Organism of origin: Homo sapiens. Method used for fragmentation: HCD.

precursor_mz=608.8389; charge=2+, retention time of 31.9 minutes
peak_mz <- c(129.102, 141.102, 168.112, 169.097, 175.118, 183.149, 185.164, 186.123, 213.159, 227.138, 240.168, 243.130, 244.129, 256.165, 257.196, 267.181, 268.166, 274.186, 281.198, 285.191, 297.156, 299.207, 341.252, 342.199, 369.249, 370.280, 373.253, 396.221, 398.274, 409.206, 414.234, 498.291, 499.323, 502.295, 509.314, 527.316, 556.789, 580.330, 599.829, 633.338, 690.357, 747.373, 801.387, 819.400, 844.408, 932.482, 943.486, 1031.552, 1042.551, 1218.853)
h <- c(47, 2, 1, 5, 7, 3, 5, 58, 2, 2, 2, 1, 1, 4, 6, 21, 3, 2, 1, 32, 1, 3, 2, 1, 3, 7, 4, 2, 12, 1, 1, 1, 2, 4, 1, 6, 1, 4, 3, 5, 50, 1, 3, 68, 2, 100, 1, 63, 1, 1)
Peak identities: 932.48 -> y8, 819.40 -> y7, 1031.55 -> y9, 186.12 -> b2, 690.36 -> y6, 285.19 -> b3, 267.18 -> b3-H2O, 398.27 -> b4, 175.12 -> y1, 370.28 -> a4, 257.20 -> a3, 527.32 -> b5, 185.16 -> internal VL-CO, 169.10 -> b2-NH3, 633.34 -> y5, 580.33 -> y10++, 502.30 -> y4, 373.25 -> y3, 268.17 -> b3-NH3, 599.83 -> precursor-H2O++, 801.39 -> y7-H2O, 213.16 -> internal VL, 341.25 -> internal KVL, 274.19 -> y2, 499.32 -> a5, 1042.55 -> b10, 943.49 -> b9, 168.11 -> b2-H2O, 342.20 -> internal VLE
Best candidate: GKVLEGMEVVR
Conf.: 99%
Formula: C52H93N15O16S; Precursor mass error: -1.1 ppm; Share of listed intensity explained: 85%; Cleavages seen: 10 of 10; Protein match: Peptidyl-prolyl cis-trans isomerase B (PPIB, P23284); Position in protein: 170-180; Protein's organism: Homo sapiens; Precursor neutral mass: 1215.663 Da